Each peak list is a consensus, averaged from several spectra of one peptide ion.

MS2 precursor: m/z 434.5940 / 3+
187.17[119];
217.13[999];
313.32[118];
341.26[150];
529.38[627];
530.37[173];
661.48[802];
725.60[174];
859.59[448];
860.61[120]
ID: ILSEVVDASIKK
Est. probability: 0.60
Peak assignments: 661.48 y6, 859.59 y8, 529.38 y5-NH3 or y10-H2O^2, 860.61 y8+i

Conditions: Organism of origin: Zea mays. The experiment used HCD for fragmentation. Expect fragment mass errors of up to 0.5 m/z.